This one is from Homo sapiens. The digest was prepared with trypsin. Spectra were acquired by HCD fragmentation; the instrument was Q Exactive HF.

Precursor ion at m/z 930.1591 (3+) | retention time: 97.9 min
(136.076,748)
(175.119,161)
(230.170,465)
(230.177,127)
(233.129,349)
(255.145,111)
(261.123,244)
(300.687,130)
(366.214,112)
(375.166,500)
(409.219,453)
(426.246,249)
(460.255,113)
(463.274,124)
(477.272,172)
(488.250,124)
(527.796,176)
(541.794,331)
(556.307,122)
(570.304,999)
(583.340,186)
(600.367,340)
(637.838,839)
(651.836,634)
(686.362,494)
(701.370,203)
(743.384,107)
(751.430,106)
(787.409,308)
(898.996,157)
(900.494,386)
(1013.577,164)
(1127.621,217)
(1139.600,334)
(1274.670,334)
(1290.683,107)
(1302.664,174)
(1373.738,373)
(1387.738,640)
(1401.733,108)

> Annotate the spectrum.
175.119: y1 +R, 426.246: y4 +PGP, 686.362: y6 +PY, 787.409: y7 +T, 900.494: y8 +L, 1013.577: y9 +I, 1127.621: y10 +N, 1290.683: y11 +Y, 1387.738: y12 +P, 600.367: b3 +[TMT6plex]-VRD, 300.687: b3++, 477.272: b7++, 541.794: b8++ +E, 1139.600: b9 +G, 570.304: b9++, 1302.664: b10 +Y, 651.836: b10++, 1401.733: b11 +V, 701.370: b11++, 255.145: y2-NH3, 409.219: y4-NH3, 583.340: b3-NH3, 751.430: b5-NH3, 1274.670: a10, 1373.738: a11, 233.129: internal-PY-CO, 261.123: internal-PY, 375.166: internal-PYN, 488.250: internal-PYNI, 136.076: immonium Y, 230.170: whole tag

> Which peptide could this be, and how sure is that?
[TMT6plex]-VRDPAGQEGYVPYNILTPYPGPR [99%]

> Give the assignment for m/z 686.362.
Peak m/z 686.362 -> y6: the last 6 residues (PYPGPR), charge 1+.

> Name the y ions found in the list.
y1, y4, y6, y7, y8, y9, y10, y11 and y12.